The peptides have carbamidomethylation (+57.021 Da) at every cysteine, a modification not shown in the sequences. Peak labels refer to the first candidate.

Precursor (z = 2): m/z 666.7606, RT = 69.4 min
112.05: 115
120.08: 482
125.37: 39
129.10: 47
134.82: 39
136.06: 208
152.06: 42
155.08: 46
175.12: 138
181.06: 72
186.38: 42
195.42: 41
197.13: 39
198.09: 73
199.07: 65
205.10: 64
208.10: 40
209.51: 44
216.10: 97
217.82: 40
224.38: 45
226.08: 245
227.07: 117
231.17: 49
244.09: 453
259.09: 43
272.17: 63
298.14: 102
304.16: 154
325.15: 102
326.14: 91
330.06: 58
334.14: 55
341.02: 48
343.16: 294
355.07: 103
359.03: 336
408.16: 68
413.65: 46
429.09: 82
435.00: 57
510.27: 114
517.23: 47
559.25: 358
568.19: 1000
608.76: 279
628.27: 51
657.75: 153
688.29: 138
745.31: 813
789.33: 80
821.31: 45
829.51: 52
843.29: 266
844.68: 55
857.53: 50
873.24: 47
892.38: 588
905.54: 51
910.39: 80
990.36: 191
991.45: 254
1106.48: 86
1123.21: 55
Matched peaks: y1 at 175.12; y2 at 304.16; y7 at 843.29; y8 at 990.36; b2 at 244.09; b3 at 343.16; y5-H3PO4 at 559.25; y6-H3PO4 at 688.29; y7-H3PO4 at 745.31; y8-H3PO4 at 892.38; y9-H3PO4 at 991.45; y10-H3PO4 at 1106.48; b2-H2O at 226.08; b2-NH3 at 227.07; b3-H2O at 325.15; b3-NH3 at 326.14; a2 at 216.10; p-H2O++ at 657.75; FG internal at 205.10; EE internal at 259.09; FGE internal at 334.14; immonium F at 120.08
Best hit: QDVFGEGS[Phospho]EER (0.99)
Modified residues: phosphorylation on S8
Matched intensity: 56%
Backbone bonds with an ion: 5 of 10
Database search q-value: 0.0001
Source protein: Solute carrier family 38 member 10 (Slc38a10, Q5I012)
Species: Mus musculus
Observed mass: 1331.507 Da

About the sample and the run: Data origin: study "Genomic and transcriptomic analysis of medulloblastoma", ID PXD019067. Material from Mus musculus was analysed. Sample details: material: cerebellar neural progenitor cells (primary culture); extract: phosphopeptides. Proteins were subjected to digestion with trypsin. Run on LTQ Orbitrap Elite.